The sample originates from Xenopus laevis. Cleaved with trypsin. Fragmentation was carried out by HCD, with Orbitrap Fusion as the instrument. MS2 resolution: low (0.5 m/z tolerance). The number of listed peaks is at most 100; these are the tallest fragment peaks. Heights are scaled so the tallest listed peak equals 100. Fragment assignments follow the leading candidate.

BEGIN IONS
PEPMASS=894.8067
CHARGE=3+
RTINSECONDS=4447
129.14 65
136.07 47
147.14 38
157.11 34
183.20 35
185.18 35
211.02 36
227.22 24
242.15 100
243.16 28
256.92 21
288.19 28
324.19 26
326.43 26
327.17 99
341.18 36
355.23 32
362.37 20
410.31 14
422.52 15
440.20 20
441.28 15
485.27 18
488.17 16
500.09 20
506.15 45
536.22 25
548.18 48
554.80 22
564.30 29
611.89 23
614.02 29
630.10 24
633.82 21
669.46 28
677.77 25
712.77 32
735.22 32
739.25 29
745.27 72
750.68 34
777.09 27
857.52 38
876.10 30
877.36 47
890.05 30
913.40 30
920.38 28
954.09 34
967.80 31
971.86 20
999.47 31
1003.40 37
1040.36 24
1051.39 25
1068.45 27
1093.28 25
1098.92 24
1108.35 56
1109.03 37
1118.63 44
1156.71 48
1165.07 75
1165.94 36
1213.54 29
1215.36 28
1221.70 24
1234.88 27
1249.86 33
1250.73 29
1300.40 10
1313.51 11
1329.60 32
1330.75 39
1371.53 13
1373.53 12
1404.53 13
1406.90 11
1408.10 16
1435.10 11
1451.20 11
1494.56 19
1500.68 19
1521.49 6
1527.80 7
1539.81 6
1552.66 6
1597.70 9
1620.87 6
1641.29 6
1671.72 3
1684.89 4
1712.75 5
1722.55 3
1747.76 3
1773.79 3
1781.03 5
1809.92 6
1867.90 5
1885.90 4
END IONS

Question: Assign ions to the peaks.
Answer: 147.14 y1 +K, 362.37 y3 +SQ, 548.18 y4 +W, 1003.40 y8, 1118.63 y9 +D, 1329.60 y11 +PN, 913.40 y15(2+), 1051.39 y17(2+) +FQ, 1108.35 y18(2+) +N, 739.25 y18(3+), 1165.07 y19(2+) +I, 777.09 y19(3+), 1249.86 y21(2+) +GI, 185.18 b2 +LA, 242.15 b3 +G, 355.23 b4 +I, 857.52 b8, 677.77 b12(2+), 1068.45 b19(2+), 712.77 b19(3+), 129.14 y1-H2O, 564.30 b6-H2O, 157.11 a2

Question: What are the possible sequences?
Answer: LAGIINFQRPKDPNDLLNDWSQK, firm